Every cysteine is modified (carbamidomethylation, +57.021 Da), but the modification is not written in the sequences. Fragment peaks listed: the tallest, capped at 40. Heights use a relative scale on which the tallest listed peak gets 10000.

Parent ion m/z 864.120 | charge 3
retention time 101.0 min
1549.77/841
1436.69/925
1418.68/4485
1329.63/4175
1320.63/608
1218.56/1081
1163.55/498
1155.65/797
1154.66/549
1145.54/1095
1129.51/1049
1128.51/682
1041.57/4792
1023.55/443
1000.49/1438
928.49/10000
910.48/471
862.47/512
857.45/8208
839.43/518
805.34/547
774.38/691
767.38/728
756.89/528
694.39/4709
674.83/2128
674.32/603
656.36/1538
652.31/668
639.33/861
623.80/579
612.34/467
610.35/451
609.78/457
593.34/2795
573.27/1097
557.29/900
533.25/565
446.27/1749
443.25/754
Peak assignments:
m/z 446.27: y4+
m/z 593.34: y5+
m/z 694.39: y6+
m/z 857.45: y7+
m/z 928.49: y8+
m/z 1041.57: y9+
m/z 1154.66: y10+
m/z 443.25: b4+
m/z 557.29: b5+
m/z 656.36: b6+
m/z 1000.49: b9+
m/z 1163.55: b10+
m/z 1436.69: b13+
m/z 1549.77: b14+
m/z 910.48: y8-H2O+
m/z 639.33: b6-NH3+
m/z 1145.54: b10-H2O+
m/z 1418.68: b13-H2O+
Assignment: SIIENVENTYTTALLAYTFSLAR
Certainty: 99%
Not ruled out: none found
Mods: none
Molecular formula: C117H184N28O38
Monoisotopic mass: 2589.3326 Da
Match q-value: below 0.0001

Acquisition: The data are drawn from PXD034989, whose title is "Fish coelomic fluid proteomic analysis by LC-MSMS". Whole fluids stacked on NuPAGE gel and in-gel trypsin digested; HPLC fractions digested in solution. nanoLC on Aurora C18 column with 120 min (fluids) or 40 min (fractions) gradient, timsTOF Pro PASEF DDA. Peptides were produced with trypsin as the protease. Instrument used: timsTOF Pro.